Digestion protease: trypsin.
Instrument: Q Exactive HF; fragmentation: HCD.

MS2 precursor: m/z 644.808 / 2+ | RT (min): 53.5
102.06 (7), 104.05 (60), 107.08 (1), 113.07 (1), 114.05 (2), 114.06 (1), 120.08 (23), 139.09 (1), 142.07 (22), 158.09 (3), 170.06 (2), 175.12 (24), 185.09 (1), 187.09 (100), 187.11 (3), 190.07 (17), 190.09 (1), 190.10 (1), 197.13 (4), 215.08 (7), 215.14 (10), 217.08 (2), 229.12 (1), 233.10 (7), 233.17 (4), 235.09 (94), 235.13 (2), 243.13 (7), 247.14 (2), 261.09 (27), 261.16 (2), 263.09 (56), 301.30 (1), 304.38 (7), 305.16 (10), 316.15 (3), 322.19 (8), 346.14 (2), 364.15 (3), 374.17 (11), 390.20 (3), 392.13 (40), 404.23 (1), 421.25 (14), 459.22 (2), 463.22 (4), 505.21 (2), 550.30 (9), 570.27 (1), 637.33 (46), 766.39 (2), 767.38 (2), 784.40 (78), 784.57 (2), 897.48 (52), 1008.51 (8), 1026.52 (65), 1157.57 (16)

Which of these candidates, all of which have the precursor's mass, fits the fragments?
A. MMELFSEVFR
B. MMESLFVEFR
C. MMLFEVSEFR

A. The b and y ions that match come to 12 for A, 8 for B and 6 for C.

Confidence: confident, 99%
Interpreted peaks: 102.06 imm(E), 104.05 imm(M), 120.08 imm(F), 158.09 y1-NH3, 175.12 y1, 215.14 internal EL-CO, 217.08 internal SE, 229.12 internal EV, 233.10 internal ME-CO, 233.17 internal LF-CO, 235.09 a2, 243.13 internal EL, 261.09 internal ME, 261.16 internal LF, 263.09 b2, 305.16 y2-NH3, 316.15 internal SEV, 322.19 y2, 374.17 internal MEL, 390.20 internal ELF, 392.13 b3, 404.23 y3-NH3, 421.25 y3, 463.22 internal FSEV, 505.21 b4, 550.30 y4, 637.33 y5, 766.39 y6-H2O, 784.40 y6, 897.48 y7, 1008.51 y8-H2O, 1026.52 y8, 1157.57 y9